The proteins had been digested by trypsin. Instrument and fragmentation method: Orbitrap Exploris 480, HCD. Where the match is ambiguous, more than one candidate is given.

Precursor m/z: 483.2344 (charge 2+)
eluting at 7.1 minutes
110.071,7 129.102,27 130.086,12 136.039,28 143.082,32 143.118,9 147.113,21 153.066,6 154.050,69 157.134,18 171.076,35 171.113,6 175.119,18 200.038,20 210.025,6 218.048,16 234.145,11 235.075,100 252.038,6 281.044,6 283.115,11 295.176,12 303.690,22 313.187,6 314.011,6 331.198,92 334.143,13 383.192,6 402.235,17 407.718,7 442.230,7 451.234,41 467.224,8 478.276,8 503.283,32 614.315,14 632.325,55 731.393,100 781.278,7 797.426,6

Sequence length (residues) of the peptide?
Residue count: 9.

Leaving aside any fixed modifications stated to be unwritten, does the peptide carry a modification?
Yes, it bears oxidation on M2.

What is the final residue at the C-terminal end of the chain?
Lysine, symbol K.

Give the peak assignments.
147.113 [y1]; 234.145 [y2]; 331.198 [y3]; 402.235 [y4]; 503.283 [y5]; 632.325 [y6]; 731.393 [y7]; 235.075 [b2]; 334.143 [b3]; 129.102 [y1-H2O]; 130.086 [y1-NH3]; 313.187 [y3-H2O]; 614.315 [y6-H2O]; 171.076 [b2-CH4SO]; 451.234 [precursor-CH4SO^2]

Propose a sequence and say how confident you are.
SM[Oxidation]VETAPSK 99%

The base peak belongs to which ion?
Peak m/z 731.393 -> y7: the last 7 residues (VETAPSK), charge 1+.

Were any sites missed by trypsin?
No.